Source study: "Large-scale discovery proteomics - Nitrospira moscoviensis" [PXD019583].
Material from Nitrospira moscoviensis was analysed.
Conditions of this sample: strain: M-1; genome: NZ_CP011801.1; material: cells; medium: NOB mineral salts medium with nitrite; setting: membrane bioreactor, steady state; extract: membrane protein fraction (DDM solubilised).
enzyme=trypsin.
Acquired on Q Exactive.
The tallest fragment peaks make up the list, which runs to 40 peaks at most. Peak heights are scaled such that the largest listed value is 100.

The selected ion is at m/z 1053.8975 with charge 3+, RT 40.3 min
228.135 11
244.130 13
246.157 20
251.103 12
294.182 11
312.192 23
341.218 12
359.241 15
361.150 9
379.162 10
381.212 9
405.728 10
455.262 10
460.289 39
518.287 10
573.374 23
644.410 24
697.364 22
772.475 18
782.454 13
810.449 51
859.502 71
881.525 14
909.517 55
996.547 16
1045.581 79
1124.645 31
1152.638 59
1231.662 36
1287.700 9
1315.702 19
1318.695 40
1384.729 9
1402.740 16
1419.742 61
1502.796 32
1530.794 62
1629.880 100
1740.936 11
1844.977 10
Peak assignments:
internal NL: 228.135
internal VSG: 244.130
y2: 246.157
internal YS: 251.103
internal PIT-H2O: 294.182
internal PIT: 312.192
internal NLI: 341.218
y3: 359.241
internal YSQ-H2O: 361.150
internal YSQ: 379.162
b7++: 405.728
b8++: 455.262
y4: 460.289
b10-H2O++: 518.287
y5: 573.374
y6: 644.410
b6: 697.364
y7: 772.475
a7: 782.454
b7: 810.449
y8: 859.502
a8: 881.525
b8: 909.517
b9: 996.547
y9: 1045.581
a11: 1124.645
b11: 1152.638
y10: 1231.662
b12: 1315.702
y11: 1318.695
b13-H2O: 1384.729
b13: 1402.740
y12: 1419.742
a14: 1502.796
b14: 1530.794
y14: 1629.880
b16: 1740.936
y16: 1844.977
Candidate: [Gln->pyro-Glu]-QTTRNLIVSGVYSQPITSWWSQALTLAR (0.99)
Chemical formula: C143H223N39O42
Calculated mass: 3158.6513 Da
Bonds covered: 19 of 27
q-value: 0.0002
Taxon: Nitrospira moscoviensis
Stretches of unproven order: Q1-L6, G10-V11, P15-I16, A27-R28